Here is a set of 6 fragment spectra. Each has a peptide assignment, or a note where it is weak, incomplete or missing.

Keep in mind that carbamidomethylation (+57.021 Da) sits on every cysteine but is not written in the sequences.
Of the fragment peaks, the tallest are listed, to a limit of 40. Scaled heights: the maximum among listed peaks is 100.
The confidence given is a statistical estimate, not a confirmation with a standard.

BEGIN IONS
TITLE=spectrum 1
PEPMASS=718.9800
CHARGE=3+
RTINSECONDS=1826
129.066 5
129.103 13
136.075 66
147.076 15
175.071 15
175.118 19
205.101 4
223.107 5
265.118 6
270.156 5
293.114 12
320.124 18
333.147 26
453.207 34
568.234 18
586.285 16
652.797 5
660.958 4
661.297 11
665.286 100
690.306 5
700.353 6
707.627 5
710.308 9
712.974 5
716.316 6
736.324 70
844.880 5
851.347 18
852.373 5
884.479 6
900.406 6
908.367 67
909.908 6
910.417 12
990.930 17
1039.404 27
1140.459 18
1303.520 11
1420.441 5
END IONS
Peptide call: SSYEEKKYTMGDAPDYDR
Certainty: 99%
Theoretical neutral mass: 2153.9212 Da
Share of listed intensity explained: 82%
Ions assigned:
| m/z | ion |
|---|---|
| 136.075 | Y immonium |
| 147.076 | a2+ |
| 175.071 | b2+ |
| 175.118 | y1+ |
| 265.118 | int YT |
| 293.114 | int YE |
| 320.124 | b3-H2O+ |
| 333.147 | y5++ |
| 453.207 | y3+ |
| 568.234 | y4+ |
| 652.797 | b11++ |
| 660.958 | y16+++ |
| 665.286 | y5+ |
| 710.308 | b12++ |
| 712.974 | parent-H2O+++ |
| 716.316 | y12++ |
| 736.324 | y6+ |
| 844.880 | y14++ |
| 851.347 | y7+ |
| 900.406 | y15-H2O++ |
| 908.367 | y8+ |
| 1039.404 | y9+ |
| 1140.459 | y10+ |
| 1303.520 | y11+ |

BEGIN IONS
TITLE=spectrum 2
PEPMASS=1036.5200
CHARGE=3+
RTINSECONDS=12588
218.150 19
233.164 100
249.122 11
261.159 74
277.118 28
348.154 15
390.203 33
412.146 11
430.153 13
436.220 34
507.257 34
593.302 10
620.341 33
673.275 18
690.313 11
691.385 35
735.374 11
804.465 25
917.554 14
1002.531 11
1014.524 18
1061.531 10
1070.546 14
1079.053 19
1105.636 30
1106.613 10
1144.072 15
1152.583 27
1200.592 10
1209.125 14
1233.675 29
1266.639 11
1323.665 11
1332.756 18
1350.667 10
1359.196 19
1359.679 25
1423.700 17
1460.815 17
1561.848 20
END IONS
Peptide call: IFEANDLFENTNHTQVQSTLLALASMAK with an M+1 precursor
Certainty: 90%
Theoretical neutral mass: 3105.5441 Da
Share of listed intensity explained: 90%
Ions assigned:
| m/z | ion |
|---|---|
| 218.150 | y2+ |
| 233.164 | a2+ |
| 249.122 | int FE-CO |
| 261.159 | b2+ |
| 277.118 | int FE |
| 348.154 | int FEA |
| 390.203 | b3+ |
| 430.153 | int EAND |
| 436.220 | y4+ |
| 507.257 | y5+ |
| 620.341 | y6+ |
| 673.275 | b6-NH3+ |
| 690.313 | b6+ |
| 691.385 | y7+ |
| 804.465 | y8+ |
| 917.554 | y9+ |
| 1014.524 | y19++ |
| 1070.546 | y20-NH3++ |
| 1079.053 | y20++ |
| 1105.636 | y11+ |
| 1144.072 | y21-NH3++ |
| 1152.583 | y21++ |
| 1200.592 | y22-NH3++ |
| 1209.125 | y22++ |
| 1233.675 | y12+ |
| 1266.639 | y23++ |
| 1323.665 | y24++ |
| 1332.756 | y13+ |
| 1350.667 | y25-NH3++ |
| 1359.196 | y25++ |
| 1423.700 | y26++ |
| 1460.815 | y14+ |
| 1561.848 | y15+ |

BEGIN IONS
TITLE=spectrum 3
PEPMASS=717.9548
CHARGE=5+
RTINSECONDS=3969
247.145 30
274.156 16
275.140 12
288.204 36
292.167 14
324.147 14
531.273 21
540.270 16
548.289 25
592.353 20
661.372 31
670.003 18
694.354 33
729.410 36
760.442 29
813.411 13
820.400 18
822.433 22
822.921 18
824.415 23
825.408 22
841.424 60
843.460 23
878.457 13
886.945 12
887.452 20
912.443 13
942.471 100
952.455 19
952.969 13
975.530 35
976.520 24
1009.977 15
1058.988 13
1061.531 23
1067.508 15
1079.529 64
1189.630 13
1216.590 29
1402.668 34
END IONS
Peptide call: KYPIEHGIITNWDDMEKIWHHTFYNELR
Certainty: 90%
Theoretical neutral mass: 3584.7299 Da
Share of listed intensity explained: 51%
Ions assigned:
| m/z | ion |
|---|---|
| 274.156 | b2-H2O+ |
| 275.140 | b2-NH3+ |
| 288.204 | y2+ |
| 292.167 | b2+ |
| 324.147 | int WH |
| 540.270 | y8++ |
| 694.354 | y5+ |
| 822.433 | y12++ |
| 841.424 | y6+ |
| 886.945 | y13++ |
| 887.452 | y13++ iso1 |
| 942.471 | y7+ |
| 1009.977 | y15++ |
| 1058.988 | y16-NH3++ |
| 1079.529 | y8+ |
| 1216.590 | y9+ |
| 1402.668 | y10+ |

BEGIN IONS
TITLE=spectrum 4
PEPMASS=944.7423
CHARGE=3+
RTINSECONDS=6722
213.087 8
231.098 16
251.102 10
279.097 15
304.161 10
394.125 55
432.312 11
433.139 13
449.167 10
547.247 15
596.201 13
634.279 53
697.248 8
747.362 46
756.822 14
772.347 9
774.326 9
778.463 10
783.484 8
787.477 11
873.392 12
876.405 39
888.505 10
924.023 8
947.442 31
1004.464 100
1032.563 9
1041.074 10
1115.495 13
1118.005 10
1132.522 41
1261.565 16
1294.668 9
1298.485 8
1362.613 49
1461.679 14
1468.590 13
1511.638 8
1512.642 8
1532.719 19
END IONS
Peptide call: (ac)-RYDDMAACMKSVTEQGAELSNEER
Certainty: 65%
Lower-ranked matches: RYDDMAACMK(ac)SVTEQGAELSNEER - 25%
Same sequence; the site is what is uncertain.
Ions assigned for the first candidate:
| m/z | ion |
|---|---|
| 213.087 | int TE-H2O |
| 231.098 | int TE |
| 251.102 | int YD-CO |
| 279.097 | int YD |
| 304.161 | y2+ |
| 394.125 | int YDD |
| 433.139 | int DDMA |
| 547.247 | y4+ |
| 634.279 | y5+ |
| 747.362 | y6+ |
| 876.405 | y7+ |
| 947.442 | y8+ |
| 1004.464 | y9+ |
| 1115.495 | y10-NH3+ |
| 1132.522 | y10+ |
| 1261.565 | y11+ |
| 1362.613 | y12+ |
| 1461.679 | y13+ |

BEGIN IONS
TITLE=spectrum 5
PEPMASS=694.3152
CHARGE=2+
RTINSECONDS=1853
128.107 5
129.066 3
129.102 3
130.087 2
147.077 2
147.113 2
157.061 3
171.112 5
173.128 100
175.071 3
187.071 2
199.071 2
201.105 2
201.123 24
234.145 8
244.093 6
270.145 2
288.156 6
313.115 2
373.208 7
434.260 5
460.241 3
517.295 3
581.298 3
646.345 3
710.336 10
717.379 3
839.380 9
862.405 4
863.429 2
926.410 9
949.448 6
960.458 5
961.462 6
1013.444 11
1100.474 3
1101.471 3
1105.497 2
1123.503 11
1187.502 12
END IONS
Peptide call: SISSSSEEM(ox)SLSK
Certainty: 99%
Theoretical neutral mass: 1386.6184 Da
Share of listed intensity explained: 80%
Ions assigned:
| m/z | ion |
|---|---|
| 129.102 | y1-H2O+ |
| 130.087 | y1-NH3+ |
| 147.077 | int SS-CO |
| 147.113 | y1+ |
| 157.061 | int SS-H2O |
| 173.128 | a2+ |
| 175.071 | int SS |
| 201.123 | b2+ |
| 234.145 | y2+ |
| 270.145 | b3-H2O+ |
| 288.156 | b3+ |
| 434.260 | y4+ |
| 517.295 | y5-CH4SO+ |
| 581.298 | y5+ |
| 710.336 | y6+ |
| 839.380 | y7+ |
| 926.410 | y8+ |
| 949.448 | y9-CH4SO+ |
| 1013.444 | y9+ |
| 1100.474 | y10+ |
| 1101.471 | y10+ iso1 |
| 1123.503 | y11-CH4SO+ |
| 1187.502 | y11+ |

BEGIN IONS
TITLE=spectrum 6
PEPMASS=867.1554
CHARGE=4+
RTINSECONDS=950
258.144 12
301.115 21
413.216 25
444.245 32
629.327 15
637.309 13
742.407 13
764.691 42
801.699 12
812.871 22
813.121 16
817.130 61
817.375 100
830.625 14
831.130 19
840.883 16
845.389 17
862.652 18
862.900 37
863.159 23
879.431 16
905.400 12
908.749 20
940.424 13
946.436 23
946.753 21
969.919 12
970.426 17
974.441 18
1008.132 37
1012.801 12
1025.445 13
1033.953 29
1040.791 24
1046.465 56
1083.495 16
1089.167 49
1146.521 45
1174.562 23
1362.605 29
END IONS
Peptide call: SLKN(deam)GQISSEEPKQEEEREQGSDEISHHEK
Certainty: 85%
Theoretical neutral mass: 3464.5928 Da
Share of listed intensity explained: 78%
Ions assigned:
| m/z | ion |
|---|---|
| 258.144 | y2-H2O+ |
| 301.115 | int N(deam)GQ |
| 413.216 | y3+ |
| 444.245 | b4+ |
| 629.327 | b6+ |
| 637.309 | y5+ |
| 742.407 | b7+ |
| 764.691 | y19+++ |
| 817.130 | y28++++ |
| 817.375 | y28++++ iso1 |
| 840.883 | y14++ |
| 862.652 | parent-H2O++++ |
| 862.900 | parent-NH3++++ |
| 879.431 | y7+ |
| 905.400 | y15++ |
| 908.749 | y23+++ |
| 946.436 | y24+++ |
| 969.919 | y16++ |
| 970.426 | y16++ iso1 |
| 1008.132 | y26+++ |
| 1025.445 | y17-NH3++ |
| 1033.953 | y17++ |
| 1046.465 | y27+++ |
| 1089.167 | y28+++ |
| 1146.521 | y19++ |
| 1174.562 | b11+ |
| 1362.605 | y23++ |

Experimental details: The specimen is from Homo sapiens. Spectra were acquired by HCD fragmentation.